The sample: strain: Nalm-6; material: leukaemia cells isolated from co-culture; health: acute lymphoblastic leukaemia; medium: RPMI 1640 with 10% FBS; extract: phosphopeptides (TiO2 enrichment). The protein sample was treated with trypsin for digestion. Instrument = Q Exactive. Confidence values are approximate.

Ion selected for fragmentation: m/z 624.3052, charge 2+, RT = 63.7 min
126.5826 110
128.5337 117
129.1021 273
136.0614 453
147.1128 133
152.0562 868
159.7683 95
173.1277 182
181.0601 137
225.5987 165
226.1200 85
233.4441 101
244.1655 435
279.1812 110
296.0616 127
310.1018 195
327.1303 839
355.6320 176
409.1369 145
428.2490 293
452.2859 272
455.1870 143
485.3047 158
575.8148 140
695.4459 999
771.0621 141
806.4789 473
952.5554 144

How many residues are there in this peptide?
10 residues long.

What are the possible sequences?
S[Phospho]QEQPLLQPK 0.99

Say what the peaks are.
147.1128 is y1, 244.1655 is y2, 485.3047 is y4, 695.4459 is y6, 952.5554 is y8, 296.0616 is b2, 129.1021 is y1-H2O, 806.4789 is y7-NH3, 327.1303 is b3-H3PO4, 455.1870 is b4-H3PO4, 226.1200 is internal QP, 452.2859 is internal QPLL

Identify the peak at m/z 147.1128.
m/z 147.1128 is y1: the last residue (K), charge 1+.